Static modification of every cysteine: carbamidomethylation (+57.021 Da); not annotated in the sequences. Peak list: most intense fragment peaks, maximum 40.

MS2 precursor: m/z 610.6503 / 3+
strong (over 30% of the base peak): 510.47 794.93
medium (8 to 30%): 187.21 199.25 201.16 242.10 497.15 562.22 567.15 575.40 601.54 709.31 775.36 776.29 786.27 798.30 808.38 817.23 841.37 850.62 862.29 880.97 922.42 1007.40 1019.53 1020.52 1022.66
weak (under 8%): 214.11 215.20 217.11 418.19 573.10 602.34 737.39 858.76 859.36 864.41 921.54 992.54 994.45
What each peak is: 562.22 y5 | 709.31 y6 | 808.38 y7 | 921.54 y8 | 1022.66 y9 | 737.39 y13²⁺ | 794.93 y14²⁺ | 859.36 y15²⁺ | 573.10 y15³⁺ | 242.10 b2 | 214.11 a2 | 994.45 a9
Hits:
  LQDEGHQTLVFSQSIK, probability 99%
Modifications: none; Calculated mass: 1828.9319 Da; Explained intensity: 26%; Backbone bonds with an ion: 8 of 15; Protein: DNA excision repair protein ERCC-6-like (Ercc6l, Q8BHK9); Taxon: Mus musculus; Order not shown by the fragments: E4-Q7, S12-K16

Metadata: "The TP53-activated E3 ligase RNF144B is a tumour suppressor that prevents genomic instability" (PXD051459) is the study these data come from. This sample is of Mus musculus origin. Conditions of this sample: material: oncogene-expressing (E1A, HRas G12V) mouse embryonic fibroblasts; genotype: control shRNA (Renilla); medium: DMEM with 10% FBS. Enzyme used for proteolysis: trypsin. MS2 spectra: HCD, acquired on Orbitrap Eclipse. Fragment masses are of low resolution, good to about 0.5 m/z.